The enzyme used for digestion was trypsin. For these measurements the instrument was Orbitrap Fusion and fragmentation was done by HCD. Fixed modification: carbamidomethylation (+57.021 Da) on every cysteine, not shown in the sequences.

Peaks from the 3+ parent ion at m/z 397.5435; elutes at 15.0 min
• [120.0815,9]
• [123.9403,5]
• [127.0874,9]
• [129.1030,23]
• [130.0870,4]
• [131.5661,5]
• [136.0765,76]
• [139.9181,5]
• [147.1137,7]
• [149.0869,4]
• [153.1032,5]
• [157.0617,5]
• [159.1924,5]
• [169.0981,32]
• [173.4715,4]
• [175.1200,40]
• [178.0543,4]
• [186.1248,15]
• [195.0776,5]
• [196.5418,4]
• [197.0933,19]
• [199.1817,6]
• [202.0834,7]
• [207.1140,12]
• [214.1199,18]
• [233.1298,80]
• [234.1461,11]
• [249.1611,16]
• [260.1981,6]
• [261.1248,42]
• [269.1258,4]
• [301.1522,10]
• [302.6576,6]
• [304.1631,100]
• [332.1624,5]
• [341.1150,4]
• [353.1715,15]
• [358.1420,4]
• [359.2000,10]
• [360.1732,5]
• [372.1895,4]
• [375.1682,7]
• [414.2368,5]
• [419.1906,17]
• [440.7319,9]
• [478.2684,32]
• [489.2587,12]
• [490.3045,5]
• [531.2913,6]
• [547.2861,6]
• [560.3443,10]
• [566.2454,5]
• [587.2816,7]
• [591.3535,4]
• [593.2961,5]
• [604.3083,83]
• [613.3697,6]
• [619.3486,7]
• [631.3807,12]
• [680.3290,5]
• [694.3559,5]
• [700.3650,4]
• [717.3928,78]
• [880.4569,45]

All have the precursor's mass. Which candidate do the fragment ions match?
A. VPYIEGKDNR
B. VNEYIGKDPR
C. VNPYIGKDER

C, namely VNPYIGKDER. The number of matched b and y ions is 1 for A, 3 for B and 12 for C.

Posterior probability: 99%
Identified fragments:
  304.1631 y2+
  604.3083 y5+
  233.1298 PY-CO internal
  717.3928 y6+
  136.0765 immonium Y
  880.4569 y7+
  261.1248 PY internal
  175.1200 y1+
  197.0933 b2-NH3+
  214.1199 b2+
  419.1906 y3+
  186.1248 a2+
  489.2587 y8++
  359.2000 y6++
  301.1522 GKD internal
  440.7319 y7++
  375.1682 NPY internal
  587.2816 y5-NH3+
  547.2861 y4+
  302.6576 y5++
  414.2368 IGKD internal
  700.3650 y6-NH3+